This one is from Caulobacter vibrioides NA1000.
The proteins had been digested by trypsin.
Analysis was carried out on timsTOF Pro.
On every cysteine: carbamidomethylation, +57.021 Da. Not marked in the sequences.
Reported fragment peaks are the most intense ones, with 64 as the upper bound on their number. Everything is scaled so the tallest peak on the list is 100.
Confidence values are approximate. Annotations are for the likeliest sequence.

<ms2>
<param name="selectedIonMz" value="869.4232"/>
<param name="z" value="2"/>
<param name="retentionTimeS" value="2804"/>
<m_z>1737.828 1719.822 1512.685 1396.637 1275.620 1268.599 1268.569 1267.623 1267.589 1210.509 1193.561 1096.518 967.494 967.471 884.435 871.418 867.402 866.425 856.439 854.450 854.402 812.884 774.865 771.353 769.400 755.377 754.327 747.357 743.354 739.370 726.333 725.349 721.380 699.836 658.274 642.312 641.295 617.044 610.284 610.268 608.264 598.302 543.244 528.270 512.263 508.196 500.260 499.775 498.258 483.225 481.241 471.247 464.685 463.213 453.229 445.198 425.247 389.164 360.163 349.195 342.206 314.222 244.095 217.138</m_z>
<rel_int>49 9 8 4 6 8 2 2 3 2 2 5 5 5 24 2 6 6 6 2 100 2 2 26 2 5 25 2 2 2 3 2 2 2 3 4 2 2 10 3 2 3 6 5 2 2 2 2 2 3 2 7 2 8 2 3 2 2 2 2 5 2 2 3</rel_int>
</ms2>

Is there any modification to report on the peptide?
No, nothing to report.

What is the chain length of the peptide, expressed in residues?
15 residues long.

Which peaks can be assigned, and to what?
  463.213 y4
  610.284 y5 +F
  854.402 y7 +PF
  967.494 y8 +I
  1096.518 y9 +E
  1267.589 y11 +GN
  1396.637 y12 +E
  755.377 y13^2+ +L
  812.884 y14^2+ +D
  342.206 b3 +LDL
  471.247 b4 +E
  528.270 b5 +G
  642.312 b6 +N
  771.353 b7 +E
  884.435 b8 +I
  1275.620 b11 +PFF
  445.198 y4-H2O
  1193.561 y10-NH3
  453.229 b4-H2O
  754.327 b7-NH3
  866.425 b8-H2O
  867.402 b8-NH3
  743.354 a7
  856.439 a8
  1737.828 parent
  244.095 internal NE

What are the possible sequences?
- LDLEGNEIPFFDNSK	confident, 99%